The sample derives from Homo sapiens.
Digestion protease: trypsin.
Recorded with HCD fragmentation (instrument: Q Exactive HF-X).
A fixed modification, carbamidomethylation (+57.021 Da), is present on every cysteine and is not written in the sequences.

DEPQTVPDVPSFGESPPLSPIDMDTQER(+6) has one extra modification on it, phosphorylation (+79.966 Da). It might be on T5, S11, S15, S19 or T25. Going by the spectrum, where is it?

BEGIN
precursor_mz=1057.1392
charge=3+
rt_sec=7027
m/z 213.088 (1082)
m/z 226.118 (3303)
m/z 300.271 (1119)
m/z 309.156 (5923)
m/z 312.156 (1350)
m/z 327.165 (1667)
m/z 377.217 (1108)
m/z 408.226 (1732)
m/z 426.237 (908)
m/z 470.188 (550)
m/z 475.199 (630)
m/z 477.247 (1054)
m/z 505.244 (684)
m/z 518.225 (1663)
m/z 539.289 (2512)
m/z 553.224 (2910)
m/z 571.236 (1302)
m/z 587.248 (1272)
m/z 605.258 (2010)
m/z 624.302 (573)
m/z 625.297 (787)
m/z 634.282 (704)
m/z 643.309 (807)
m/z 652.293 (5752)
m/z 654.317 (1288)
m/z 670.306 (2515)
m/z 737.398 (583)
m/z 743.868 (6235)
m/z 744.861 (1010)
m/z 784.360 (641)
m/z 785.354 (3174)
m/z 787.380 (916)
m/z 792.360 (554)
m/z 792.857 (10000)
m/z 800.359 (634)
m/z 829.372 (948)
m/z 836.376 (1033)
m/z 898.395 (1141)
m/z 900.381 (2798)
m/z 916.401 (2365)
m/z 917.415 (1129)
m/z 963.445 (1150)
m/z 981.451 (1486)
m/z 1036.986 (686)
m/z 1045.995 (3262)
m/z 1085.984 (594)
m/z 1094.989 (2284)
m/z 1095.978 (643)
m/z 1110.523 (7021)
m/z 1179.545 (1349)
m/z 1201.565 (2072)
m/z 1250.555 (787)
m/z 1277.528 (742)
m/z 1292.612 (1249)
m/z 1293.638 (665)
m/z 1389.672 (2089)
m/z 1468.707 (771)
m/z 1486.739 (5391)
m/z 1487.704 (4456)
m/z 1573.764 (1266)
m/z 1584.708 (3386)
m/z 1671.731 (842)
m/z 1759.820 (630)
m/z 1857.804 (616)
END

With the modification on S19 there is a fit to y(13)++ at 792.857, y(10) at 1277.528 and y(13) at 1584.708; with it on S15 there is not. A fit to y(6) at 785.354, y(7) at 900.381 and y(9) at 1110.523 is obtained with S19 and not with T25. Judged by y(13)++ at 792.857, y(14)++ at 836.376 and y(13) at 1584.708, the fit is to S19 and not to S11. The answer is S19, corresponding to DEPQTVPDVPSFGESPPLS(ph)PIDMDTQER(+6).

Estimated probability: 99%
Ions assigned:
792.857 → y(13)++
1110.523 → y(9)
743.868 → y(13)-H3PO4++
309.156 → PQT-H2O internal
652.293 → b(6)-H2O
1486.739 → y(13)-H3PO4
1584.708 → y(13)
226.118 → PQ internal
1045.995 → y(19)-H3PO4++
785.354 → y(6)
553.224 → b(5)-H2O
900.381 → y(7)
670.306 → b(6)
539.289 → y(4)
1094.989 → y(19)++
1389.672 → y(12)-H3PO4
1201.565 → y(22)-H3PO4++
605.258 → PSFGES internal
327.165 → PQT internal
518.225 → PSFGE internal
981.451 → b(9)
312.156 → VPD internal
1179.545 → y(10)-H3PO4
571.236 → b(5)
654.317 → y(5)
1573.764 → y(14)-H3PO4
1292.612 → y(11)-H3PO4
963.445 → b(9)-H2O
213.088 → PD internal
836.376 → y(14)++
787.380 → y(14)-H3PO4++
426.237 → PQTV internal
1671.731 → y(14)
643.309 → PDVPSF internal
1250.555 → y(22)++
1277.528 → y(10)
475.199 → PPLS(ph) internal
1759.820 → y(16)-H3PO4
1857.804 → y(16)
1085.984 → y(19)-H2O++
470.188 → b(4)